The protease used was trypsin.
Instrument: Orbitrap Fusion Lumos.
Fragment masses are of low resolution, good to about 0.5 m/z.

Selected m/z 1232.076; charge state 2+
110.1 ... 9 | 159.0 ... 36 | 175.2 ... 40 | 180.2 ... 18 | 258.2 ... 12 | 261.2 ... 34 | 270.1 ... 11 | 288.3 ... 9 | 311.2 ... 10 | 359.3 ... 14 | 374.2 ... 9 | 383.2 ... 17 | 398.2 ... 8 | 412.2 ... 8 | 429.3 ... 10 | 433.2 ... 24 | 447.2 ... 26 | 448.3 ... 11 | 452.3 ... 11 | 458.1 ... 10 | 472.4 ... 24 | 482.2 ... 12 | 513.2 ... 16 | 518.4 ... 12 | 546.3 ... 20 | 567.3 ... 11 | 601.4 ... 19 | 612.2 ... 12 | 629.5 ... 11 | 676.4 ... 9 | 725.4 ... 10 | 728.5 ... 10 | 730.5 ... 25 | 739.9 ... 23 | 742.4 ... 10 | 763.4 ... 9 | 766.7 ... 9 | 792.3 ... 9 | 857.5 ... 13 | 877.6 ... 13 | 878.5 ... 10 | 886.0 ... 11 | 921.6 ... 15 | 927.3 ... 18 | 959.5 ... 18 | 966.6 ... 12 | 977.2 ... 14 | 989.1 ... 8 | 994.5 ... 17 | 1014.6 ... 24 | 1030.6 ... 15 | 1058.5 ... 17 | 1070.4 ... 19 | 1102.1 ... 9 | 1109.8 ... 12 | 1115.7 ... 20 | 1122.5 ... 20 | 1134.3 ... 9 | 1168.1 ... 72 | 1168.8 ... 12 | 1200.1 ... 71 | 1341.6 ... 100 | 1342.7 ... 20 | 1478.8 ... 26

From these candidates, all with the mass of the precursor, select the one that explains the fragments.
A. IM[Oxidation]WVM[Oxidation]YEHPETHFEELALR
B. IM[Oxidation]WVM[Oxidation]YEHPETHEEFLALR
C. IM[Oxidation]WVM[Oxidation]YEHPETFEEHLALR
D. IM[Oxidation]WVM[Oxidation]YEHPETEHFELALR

A. b and y ions matched in the spectrum: 20 for A, 18 for B, 17 for C and 18 for D.

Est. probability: 99%
Explained peaks:
y(1) 175.2
y(2) 288.3
y(3) 359.3
y(4) 472.4
y(5) 601.4
y(6) 730.5
y(7) 877.6
y(8) 1014.6
y(9) 1115.7
y(11) 1341.6
y(12) 1478.8
y(12)^2 739.9
y(14)^2 886.0
y(15)^2 959.5
y(17)^2 1102.1
b(2) 261.2
b(3) 447.2
b(4) 546.3
b(8) 1122.5
b(11)^2 725.4
y(2)-H2O 270.1
a(4) 518.4
imm. H 110.1
imm. W 159.0
b(3) iso1 448.3
y(7) iso1 878.5
y(11) iso1 1342.7